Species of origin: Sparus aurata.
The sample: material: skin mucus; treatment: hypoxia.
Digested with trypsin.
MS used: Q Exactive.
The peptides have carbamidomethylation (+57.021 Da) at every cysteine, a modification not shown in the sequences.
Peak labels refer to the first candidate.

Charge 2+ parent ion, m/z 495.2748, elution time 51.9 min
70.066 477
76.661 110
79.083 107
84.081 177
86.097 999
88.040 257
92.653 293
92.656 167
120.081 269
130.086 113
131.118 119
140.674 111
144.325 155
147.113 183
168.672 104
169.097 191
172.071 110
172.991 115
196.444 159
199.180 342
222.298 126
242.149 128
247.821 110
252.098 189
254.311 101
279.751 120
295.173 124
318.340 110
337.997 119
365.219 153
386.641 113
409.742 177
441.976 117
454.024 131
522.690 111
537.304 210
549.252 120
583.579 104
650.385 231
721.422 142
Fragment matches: imm(P) 70.066, imm(K-NH3) 84.081, imm(L/I) 86.097, imm(F) 120.081, y1-NH3+ 130.086, y1+ 147.113, internal PA 169.097, b2+ 172.071, b3-NH3+ 252.098, y3+ 365.219, y8++ 409.742, y5+ 537.304, y6+ 650.385, y7+ 721.422
Candidate: NGPALTAAFK (near certain, 99%)
PTMs: none | Elemental formula: C45H72N12O13 | Theoretical neutral mass: 988.5342 Da | Precursor mass error: +0.9 ppm | Explained intensity: 50% | Bond coverage: 6 of 9 | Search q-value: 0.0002 | Protein: Drebrin-like b (DBNL, A0A671YCF7) | Position in protein: 8-17 | Observed mass: 988.535 Da | Order not fixed by the main ion series: N1-G2, T6-A7, A8-F9